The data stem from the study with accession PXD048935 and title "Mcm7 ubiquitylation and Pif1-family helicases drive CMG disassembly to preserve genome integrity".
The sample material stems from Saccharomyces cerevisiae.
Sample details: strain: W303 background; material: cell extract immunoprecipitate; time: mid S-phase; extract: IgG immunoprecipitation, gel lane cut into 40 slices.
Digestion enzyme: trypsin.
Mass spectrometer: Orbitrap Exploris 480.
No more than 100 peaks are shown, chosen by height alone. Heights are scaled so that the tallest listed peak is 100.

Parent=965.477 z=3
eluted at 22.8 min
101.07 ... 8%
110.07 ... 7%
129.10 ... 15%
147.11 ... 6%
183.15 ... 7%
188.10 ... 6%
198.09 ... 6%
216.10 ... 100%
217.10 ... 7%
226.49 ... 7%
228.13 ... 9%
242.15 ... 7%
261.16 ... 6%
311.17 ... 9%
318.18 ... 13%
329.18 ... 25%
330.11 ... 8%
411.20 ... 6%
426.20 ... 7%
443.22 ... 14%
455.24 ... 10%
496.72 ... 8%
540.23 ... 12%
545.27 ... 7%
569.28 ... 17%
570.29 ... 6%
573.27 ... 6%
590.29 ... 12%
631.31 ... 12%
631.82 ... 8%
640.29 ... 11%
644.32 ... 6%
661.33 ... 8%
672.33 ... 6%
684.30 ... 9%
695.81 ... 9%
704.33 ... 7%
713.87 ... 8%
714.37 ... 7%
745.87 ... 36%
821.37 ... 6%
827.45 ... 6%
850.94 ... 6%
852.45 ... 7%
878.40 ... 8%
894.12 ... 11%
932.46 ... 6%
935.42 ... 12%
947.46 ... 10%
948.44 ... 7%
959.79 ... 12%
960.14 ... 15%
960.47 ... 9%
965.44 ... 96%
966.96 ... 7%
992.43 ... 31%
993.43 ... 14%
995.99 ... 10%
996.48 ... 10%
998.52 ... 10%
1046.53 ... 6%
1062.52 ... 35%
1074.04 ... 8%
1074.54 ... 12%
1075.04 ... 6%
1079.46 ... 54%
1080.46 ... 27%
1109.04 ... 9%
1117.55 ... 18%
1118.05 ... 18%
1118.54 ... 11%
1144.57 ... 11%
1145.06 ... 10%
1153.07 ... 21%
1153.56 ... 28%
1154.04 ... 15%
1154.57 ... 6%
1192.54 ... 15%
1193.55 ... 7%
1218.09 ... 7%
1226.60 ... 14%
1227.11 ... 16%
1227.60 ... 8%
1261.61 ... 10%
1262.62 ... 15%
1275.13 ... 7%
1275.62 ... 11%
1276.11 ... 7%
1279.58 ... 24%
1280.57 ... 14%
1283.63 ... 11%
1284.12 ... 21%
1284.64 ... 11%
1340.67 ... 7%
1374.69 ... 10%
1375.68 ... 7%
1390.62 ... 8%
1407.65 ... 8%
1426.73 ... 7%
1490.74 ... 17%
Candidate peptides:
#1 TNINFASGVKNDILQSLSGGGHDNHGNK, 99%
Calculated monoisotopic mass: 2893.4067 Da; Explained intensity: 65%; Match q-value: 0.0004; From protein: Cell division control protein 53 (CDC53, Q12018); Location: 700-727; Observed mass: 2893.409 Da; Residues the ladder does not order: T1-N2, G8-V9, K10-D12
Interpreted peaks: 147.11 y1, 261.16 y2, 318.18 y3, 455.24 y4, 569.28 y5, 684.30 y6, 821.37 y7, 878.40 y8, 935.42 y9, 992.43 y10, 496.72 y10++, 1079.46 y11, 540.23 y11++, 1192.54 y12, 1279.58 y13, 640.29 y13++, 1407.65 y14, 704.33 y14++, 995.99 y19++, 1074.04 y21++, 1117.55 y22++, 1153.07 y23++, 1226.60 y24++, 1283.63 y25++, 216.10 b2, 329.18 b3, 443.22 b4, 590.29 b5, 661.33 b6, 1261.61 b12, 631.31 b12++, 1374.69 b13, 129.10 y1-H2O, 1390.62 y14-NH3, 695.81 y14-NH3++, 1109.04 y22-NH3++, 1144.57 y23-NH3++, 1218.09 y24-NH3++, 1275.13 y25-NH3++, 198.09 b2-H2O, 311.17 b3-H2O, 426.20 b4-NH3, 573.27 b5-NH3, 188.10 a2, 959.79 precursor-NH3+++, 228.13 int(NI), 242.15 int(LQ), 101.07 Q immonium, 110.07 H immonium, 217.10 b2 isotope, 631.82 b12++ isotope, 993.43 y10 isotope, 1074.54 y21++ isotope, 1075.04 y21++ 2nd isotope, 1080.46 y11 isotope, 1118.05 y22++ isotope, 1153.56 y23++ isotope, 1227.11 y24++ isotope, 1227.60 y24++ 2nd isotope, 1262.62 b12 isotope, 1284.12 y25++ isotope, 1375.68 b13 isotope